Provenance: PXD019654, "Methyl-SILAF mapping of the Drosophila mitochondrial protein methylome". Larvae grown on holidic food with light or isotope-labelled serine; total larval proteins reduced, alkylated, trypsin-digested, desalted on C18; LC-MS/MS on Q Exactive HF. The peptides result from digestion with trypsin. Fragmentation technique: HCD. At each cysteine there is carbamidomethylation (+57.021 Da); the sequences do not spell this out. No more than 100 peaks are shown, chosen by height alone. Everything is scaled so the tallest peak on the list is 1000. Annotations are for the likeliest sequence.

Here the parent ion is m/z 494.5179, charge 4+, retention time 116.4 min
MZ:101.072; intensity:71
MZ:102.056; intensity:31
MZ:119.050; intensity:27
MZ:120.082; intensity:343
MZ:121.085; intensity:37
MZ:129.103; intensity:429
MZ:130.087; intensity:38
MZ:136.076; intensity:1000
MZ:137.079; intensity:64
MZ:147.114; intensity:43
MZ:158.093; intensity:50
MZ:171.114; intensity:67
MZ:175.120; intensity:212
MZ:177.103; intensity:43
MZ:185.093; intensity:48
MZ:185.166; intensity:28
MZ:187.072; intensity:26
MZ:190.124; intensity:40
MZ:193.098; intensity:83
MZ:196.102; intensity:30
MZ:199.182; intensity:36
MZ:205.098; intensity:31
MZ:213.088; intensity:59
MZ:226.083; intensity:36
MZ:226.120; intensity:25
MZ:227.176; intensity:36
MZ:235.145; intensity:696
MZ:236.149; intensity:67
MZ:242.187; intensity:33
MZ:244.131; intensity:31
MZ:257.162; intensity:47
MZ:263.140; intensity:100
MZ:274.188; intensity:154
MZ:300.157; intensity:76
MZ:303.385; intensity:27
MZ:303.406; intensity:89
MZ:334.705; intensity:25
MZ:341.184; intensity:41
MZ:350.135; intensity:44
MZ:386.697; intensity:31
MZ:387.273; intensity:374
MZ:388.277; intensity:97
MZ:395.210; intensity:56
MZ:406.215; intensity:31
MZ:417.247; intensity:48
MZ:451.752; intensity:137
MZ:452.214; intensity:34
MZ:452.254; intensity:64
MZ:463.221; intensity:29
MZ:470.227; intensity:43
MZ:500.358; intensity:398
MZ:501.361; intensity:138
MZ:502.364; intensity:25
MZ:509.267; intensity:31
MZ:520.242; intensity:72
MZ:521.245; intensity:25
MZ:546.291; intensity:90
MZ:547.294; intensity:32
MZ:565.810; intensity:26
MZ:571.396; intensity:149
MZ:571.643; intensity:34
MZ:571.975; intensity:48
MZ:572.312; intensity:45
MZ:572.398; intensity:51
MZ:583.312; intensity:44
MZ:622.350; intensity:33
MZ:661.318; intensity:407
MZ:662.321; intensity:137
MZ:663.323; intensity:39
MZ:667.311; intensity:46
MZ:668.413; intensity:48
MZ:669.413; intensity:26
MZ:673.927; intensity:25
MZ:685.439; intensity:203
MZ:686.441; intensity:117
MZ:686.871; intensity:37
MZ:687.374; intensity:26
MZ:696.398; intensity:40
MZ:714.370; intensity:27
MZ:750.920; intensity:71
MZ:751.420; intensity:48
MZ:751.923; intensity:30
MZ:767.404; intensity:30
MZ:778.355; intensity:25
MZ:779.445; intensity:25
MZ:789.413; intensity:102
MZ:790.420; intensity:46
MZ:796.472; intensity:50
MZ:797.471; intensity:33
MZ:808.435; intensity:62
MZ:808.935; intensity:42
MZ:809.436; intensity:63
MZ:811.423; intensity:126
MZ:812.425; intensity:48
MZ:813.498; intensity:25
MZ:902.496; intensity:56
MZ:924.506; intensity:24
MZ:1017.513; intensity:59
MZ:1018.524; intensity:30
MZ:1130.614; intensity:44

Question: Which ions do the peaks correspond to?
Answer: y1 at 175.120, y3 at 417.247, y4 at 546.291, y5 at 661.318, y6 at 789.413, y6²⁺ at 395.210, y7 at 902.496, y7²⁺ at 451.752, y8²⁺ at 509.267, y9 at 1130.614, y9²⁺ at 565.810, y10²⁺ at 622.350, y11²⁺ at 686.871, y12²⁺ at 750.920, y13²⁺ at 808.435, y14³⁺ at 571.643, b2 at 263.140, y1-NH3 at 158.093, y6-NH3²⁺ at 386.697, a2 at 235.145, internal PD-CO at 185.093, internal LL-CO at 199.182, internal PD at 213.088, internal LL at 227.176, internal LK at 242.187, internal DK at 244.131, internal PDK at 341.184, internal PDKE at 470.227, internal PDKEL at 583.312, internal PDKELL at 696.398, imm E at 102.056, imm Y at 136.076, imm Y isotope at 137.079, a2 isotope at 236.149, y7²⁺ isotope at 452.254, y4 isotope at 547.294, y14³⁺ isotope at 571.975, y14³⁺ 2nd isotope at 572.312, y5 isotope at 662.321, y5 2nd isotope at 663.323, y11²⁺ isotope at 687.374, y12²⁺ isotope at 751.420, y12²⁺ 2nd isotope at 751.923, y6 isotope at 790.420, y13²⁺ isotope at 808.935, y13²⁺ 2nd isotope at 809.436

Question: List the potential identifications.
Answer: YVPDKELLDLKDELER (0.99)
Another precursor seems to contribute: LGEYGFQNALIVR, 3+, precursor 493.94. Ions: b2 at 171.114, y2 at 274.188, b3 at 300.157, y3 at 387.273, b4 at 463.221, y4 at 500.358, b5 at 520.242, y5 at 571.396, b6 at 667.311, y6 at 685.439, y7 at 813.498